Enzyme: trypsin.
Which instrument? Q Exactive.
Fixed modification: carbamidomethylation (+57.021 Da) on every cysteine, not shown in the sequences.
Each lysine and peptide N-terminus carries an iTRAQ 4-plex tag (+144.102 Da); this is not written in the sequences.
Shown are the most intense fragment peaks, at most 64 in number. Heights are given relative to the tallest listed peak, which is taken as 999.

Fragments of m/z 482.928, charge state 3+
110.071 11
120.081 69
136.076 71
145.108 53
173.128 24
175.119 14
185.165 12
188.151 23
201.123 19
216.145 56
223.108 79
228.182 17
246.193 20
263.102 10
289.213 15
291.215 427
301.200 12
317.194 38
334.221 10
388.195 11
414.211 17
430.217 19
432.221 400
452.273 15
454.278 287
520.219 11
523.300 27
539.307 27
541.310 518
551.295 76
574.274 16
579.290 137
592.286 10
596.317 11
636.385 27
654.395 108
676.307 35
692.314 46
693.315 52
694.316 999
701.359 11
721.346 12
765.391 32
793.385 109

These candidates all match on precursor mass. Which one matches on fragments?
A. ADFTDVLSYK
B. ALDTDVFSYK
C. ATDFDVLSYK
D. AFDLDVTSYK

ATDFDVLSYK, candidate C. Ion matches (b and y): 8 for A, 4 for B, 10 for C and 4 for D.

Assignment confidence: high, 99%
Interpreted peaks: imm F (120.081), imm Y (136.076), tag ion (145.108), LS-CO internal (173.128), a1 (188.151), LS internal (201.123), b1 (216.145), DF internal (263.102), y1 (291.215), b2 (317.194), b3-H2O (414.211), b3 (432.221), y2 (454.278), y3-H2O (523.300), y3 (541.310), a4 (551.295), b4 (579.290), y4-H2O (636.385), y4 (654.395), b5-H2O (676.307), b5 (694.316), a6 (765.391), b6 (793.385)